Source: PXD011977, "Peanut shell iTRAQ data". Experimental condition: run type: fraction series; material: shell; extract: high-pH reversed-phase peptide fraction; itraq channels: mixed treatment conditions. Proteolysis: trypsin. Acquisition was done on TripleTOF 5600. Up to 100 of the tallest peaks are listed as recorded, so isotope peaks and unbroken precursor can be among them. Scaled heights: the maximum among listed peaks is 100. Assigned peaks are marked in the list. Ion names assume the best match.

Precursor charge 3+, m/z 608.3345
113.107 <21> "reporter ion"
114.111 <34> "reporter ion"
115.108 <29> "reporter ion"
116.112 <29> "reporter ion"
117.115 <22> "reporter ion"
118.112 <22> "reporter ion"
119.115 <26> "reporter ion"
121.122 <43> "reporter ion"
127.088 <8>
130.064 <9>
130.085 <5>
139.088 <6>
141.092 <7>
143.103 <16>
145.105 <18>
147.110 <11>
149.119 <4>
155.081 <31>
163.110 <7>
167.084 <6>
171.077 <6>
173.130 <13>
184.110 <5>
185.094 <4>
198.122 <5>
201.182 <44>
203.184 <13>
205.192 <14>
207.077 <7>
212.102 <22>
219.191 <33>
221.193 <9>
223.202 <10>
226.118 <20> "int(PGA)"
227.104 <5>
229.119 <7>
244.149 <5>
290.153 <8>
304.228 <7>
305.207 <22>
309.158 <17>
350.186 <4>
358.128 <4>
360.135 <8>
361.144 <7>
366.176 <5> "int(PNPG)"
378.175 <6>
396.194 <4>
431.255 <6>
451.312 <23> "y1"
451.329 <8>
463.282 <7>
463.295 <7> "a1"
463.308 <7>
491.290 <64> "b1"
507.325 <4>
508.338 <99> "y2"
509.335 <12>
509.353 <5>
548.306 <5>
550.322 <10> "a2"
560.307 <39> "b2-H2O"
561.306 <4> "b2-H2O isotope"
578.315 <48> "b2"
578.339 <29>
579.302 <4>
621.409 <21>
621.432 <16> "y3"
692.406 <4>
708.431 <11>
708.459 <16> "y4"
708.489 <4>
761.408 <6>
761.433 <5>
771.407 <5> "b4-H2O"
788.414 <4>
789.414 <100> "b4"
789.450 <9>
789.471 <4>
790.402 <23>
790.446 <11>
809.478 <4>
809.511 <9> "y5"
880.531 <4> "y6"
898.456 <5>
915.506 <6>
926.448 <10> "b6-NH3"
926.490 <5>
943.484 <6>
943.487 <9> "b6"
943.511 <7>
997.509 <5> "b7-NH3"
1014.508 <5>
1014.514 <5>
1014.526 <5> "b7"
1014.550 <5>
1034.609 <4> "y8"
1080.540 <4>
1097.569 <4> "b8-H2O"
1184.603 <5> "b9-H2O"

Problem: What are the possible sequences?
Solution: [+304.2054]-WSPNPGATSIGK[+304.2054] - secure

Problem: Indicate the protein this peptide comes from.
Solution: Pyrophosphate--fructose 6-phosphate 1-phosphotransferase subunit alpha (PFP-ALPHA, A0A445B0R4), residues 556 to 567.

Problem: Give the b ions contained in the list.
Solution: b1, b2, b4, b6 and b7.